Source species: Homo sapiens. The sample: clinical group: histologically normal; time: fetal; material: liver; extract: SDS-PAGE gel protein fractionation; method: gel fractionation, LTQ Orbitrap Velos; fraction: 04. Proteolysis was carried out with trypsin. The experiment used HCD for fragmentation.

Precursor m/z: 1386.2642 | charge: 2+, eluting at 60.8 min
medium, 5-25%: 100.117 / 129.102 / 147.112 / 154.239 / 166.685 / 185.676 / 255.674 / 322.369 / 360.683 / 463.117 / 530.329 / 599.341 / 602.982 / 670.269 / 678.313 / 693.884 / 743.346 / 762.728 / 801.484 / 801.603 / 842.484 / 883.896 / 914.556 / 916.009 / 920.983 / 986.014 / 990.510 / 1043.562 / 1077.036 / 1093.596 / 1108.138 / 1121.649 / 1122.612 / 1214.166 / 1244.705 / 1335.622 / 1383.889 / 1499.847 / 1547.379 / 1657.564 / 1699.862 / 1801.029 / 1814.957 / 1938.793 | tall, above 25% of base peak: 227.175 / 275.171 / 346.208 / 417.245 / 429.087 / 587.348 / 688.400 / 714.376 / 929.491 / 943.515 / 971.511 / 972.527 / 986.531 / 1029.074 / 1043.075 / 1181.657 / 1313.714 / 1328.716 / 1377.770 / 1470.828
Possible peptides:
1. ILESDRKEPLFGISTGNLITGLAAGAK	0.99
Calculated mass: 2770.5229 Da | Observed mass: 2770.514 Da | Residues the ladder does not order: E3-R6, P9-L10, G12-N17, G25-A26
Fragment annotation:
- 971.511: b8
- 346.208: y4
- 417.245: y5
- 688.400: y8
- 275.171: y3
- 587.348: y7
- 929.491: b17++
- 1328.716: b11
- 1377.770: parent-NH3++
- 1181.657: b10
- 943.515: a8
- 714.376: b6
- 227.175: b2
- 129.102: y1-H2O
- 147.112: y1
- 920.983: b17-NH3++
- 1801.029: y19
- 986.014: b18++
- 530.329: y6
- 914.556: y10
- 801.484: y9
- 842.484: b7